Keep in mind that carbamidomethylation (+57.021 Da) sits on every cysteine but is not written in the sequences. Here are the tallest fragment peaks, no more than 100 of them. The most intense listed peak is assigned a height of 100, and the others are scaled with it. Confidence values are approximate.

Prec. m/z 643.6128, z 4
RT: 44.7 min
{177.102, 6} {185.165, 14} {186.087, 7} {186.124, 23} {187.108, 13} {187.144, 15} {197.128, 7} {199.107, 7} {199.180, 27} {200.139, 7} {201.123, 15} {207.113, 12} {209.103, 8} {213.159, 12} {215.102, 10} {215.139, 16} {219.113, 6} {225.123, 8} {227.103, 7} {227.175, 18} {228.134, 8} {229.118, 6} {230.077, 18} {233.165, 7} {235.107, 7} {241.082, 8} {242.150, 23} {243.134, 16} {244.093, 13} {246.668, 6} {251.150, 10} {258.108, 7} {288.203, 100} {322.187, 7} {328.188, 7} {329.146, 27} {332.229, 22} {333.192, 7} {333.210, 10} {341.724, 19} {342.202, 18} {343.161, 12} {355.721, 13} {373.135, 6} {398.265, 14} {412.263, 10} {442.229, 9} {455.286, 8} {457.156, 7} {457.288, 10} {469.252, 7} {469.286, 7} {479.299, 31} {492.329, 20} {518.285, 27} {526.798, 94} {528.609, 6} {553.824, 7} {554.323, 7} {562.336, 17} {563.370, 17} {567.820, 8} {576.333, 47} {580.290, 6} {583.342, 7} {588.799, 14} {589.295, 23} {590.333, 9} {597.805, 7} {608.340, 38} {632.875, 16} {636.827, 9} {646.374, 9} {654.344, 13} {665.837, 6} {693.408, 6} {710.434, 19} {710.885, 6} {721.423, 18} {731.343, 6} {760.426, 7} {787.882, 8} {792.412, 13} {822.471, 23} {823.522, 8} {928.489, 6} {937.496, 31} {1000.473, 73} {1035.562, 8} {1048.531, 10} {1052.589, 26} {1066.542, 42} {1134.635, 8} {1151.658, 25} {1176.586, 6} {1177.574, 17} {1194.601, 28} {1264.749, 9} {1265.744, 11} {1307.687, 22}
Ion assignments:
332.229,y3 +GKK
479.299,y4 +F
608.340,y5 +E
721.423,y6 +I
822.471,y7 +T
937.496,y8 +D
469.252,y8++
1066.542,y9 +E
1194.601,y10 +Q
597.805,y10++
1307.687,y11 +L
654.344,y11++
710.885,y12++ +I
760.426,y13++ +V
492.329,b4
246.668,b4++
563.370,b5 +A
710.434,b6 +F
355.721,b6++
823.522,b7 +I
412.263,b7++
469.286,b8++ +N
1052.589,b9 +D
526.798,b9++
1151.658,b10 +V
576.333,b10++
1264.749,b11 +I
632.875,b11++
590.333,y5-H2O
1048.531,y9-H2O
1176.586,y10-H2O
1177.574,y10-NH3
588.799,y10-H2O++
589.295,y10-NH3++
693.408,b6-NH3
1035.562,b9-NH3
518.285,b9-NH3++
1134.635,b10-NH3
567.820,b10-NH3++
185.165,internal VI-CO
186.124,internal GK
187.108,internal DV-CO
187.144,internal TI-CO
197.128,internal TI-H2O
199.180,internal LL-CO
200.139,internal IN-CO
209.103,internal HA
213.159,internal VI
215.102,internal DV
215.139,internal TI
219.113,internal AF
225.123,internal IE-H2O
227.175,internal LL
228.134,internal IN
230.077,internal ND
242.150,internal LQ
243.134,internal IE
251.150,internal LH
258.108,internal QE
322.187,internal LHA
328.188,internal DVI
329.146,internal NDV
333.192,internal FGK
343.161,internal IND
373.135,internal QED
442.229,internal INDV
1265.744,b11 13C
What it could be:
  KLLHAFINDVILQEDTIEFGKK 99%
Mods: none | Molecular formula: C119H191N29O34 | Bond coverage: 16 of 21 | Species: Acetivibrio thermocellus

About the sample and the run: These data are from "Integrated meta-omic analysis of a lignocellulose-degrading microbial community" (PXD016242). Sample conditions: organism: SEM1b microbial consortium (Ruminiclostridium thermocellum, Coprothermobacter proteolyticus, Methanothermobacter thermautotrophicus and others); material: cells from culture; medium: spruce cellulose medium; time: 23 h. The digest was prepared with trypsin. MS instrument: Q Exactive | fragmentation: HCD.